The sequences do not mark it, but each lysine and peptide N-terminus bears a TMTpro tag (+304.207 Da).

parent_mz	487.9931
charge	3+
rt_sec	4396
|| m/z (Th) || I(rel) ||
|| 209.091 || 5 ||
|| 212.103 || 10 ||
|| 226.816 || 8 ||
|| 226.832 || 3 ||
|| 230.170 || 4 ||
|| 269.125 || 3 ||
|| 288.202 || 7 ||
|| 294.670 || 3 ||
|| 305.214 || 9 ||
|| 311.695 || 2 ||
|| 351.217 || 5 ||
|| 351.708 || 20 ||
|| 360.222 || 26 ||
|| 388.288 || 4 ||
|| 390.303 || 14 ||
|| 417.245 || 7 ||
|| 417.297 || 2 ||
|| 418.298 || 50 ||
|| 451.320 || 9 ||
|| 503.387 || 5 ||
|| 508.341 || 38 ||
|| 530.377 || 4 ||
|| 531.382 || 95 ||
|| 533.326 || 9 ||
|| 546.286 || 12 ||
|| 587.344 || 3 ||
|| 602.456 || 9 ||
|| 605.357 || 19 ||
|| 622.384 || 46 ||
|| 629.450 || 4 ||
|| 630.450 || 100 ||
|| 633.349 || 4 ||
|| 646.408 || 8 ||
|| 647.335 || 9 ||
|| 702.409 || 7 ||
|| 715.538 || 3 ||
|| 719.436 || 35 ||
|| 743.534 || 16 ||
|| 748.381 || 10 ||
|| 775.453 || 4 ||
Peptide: IIVIPNGK (confidence 99%)
Elemental formula: C56[13C]14H122N12[15N]4O16; Calculated monoisotopic mass: 1460.9576 Da; Precursor mass error: -0.1 ppm; Backbone bonds with an ion: 7 of 7; Neutral mass: 1460.957 Da
Peak labels:
m/z 451.320: y1+
m/z 508.341: y2+
m/z 622.384: y3+
m/z 311.695: y3++
m/z 719.436: y4+
m/z 360.222: y4++
m/z 418.298: b1+
m/z 531.382: b2+
m/z 630.450: b3+
m/z 743.534: b4+
m/z 605.357: y3-NH3+
m/z 702.409: y4-NH3+
m/z 351.708: y4-NH3++
m/z 390.303: a1+
m/z 503.387: a2+
m/z 602.456: a3+
m/z 715.538: a4+
m/z 212.103: internal-PN
m/z 269.125: internal-PNG
m/z 305.214: intact tag

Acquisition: Digestion was done with trypsin. The mass spectrometer used for acquisition was Orbitrap Fusion Lumos.